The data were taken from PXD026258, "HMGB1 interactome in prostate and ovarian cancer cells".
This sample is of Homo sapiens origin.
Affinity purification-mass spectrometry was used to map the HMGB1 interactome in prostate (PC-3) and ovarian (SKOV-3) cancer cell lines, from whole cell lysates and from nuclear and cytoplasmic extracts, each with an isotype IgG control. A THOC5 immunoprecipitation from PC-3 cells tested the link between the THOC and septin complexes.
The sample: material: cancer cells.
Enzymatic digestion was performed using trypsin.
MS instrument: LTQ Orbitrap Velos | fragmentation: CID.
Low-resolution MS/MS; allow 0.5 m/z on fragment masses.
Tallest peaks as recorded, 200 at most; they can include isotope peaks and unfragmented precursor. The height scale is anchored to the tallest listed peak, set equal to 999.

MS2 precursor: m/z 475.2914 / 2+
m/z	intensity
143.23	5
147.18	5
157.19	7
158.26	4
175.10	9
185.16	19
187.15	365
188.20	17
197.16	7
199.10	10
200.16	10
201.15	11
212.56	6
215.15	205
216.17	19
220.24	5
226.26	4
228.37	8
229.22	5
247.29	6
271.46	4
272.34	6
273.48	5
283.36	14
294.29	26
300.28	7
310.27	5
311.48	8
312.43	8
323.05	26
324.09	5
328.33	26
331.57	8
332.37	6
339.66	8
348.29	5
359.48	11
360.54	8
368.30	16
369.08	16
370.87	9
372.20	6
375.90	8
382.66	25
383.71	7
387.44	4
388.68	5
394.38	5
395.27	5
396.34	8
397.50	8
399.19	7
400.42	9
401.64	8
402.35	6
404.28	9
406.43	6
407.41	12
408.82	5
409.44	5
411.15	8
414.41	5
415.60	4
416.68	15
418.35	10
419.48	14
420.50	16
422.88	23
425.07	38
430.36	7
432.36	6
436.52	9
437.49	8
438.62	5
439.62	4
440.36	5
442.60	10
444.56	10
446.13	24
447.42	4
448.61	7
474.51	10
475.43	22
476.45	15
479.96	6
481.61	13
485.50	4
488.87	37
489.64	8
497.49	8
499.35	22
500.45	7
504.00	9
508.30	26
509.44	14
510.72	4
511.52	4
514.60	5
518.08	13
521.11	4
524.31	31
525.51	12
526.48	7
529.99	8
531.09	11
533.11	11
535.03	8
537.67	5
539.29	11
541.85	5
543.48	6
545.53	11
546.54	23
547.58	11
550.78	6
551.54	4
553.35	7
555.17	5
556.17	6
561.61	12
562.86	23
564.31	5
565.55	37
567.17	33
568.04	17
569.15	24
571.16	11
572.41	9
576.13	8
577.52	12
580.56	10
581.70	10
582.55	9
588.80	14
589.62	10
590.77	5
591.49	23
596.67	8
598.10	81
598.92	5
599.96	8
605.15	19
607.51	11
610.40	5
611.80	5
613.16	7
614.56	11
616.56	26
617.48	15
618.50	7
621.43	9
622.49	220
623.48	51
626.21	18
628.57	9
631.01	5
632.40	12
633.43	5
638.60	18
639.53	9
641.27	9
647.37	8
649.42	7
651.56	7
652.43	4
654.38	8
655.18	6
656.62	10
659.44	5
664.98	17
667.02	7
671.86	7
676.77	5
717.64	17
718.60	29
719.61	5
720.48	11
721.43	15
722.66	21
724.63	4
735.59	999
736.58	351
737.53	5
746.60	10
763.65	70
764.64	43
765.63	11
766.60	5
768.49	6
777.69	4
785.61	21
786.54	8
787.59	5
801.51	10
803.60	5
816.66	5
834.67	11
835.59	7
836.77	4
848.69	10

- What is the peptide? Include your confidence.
  TLINTLFK (0.99)

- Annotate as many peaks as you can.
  {"294.29": "y2", "508.30": "y4", "622.49": "y5", "735.59": "y6", "215.15": "b2", "328.33": "b3", "718.60": "y6-NH3", "785.61": "b7-H2O", "187.15": "a2", "623.48": "y5 iso1", "719.61": "y6-NH3 iso1", "736.58": "y6 iso1", "786.54": "b7-H2O iso1"}

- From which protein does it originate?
  Septin-9 (SEPTIN9, Q9UHD8), residues 313 to 320.

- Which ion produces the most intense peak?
  mz=735.59; ion=y6; description=the last 6 residues (INTLFK), charge 1+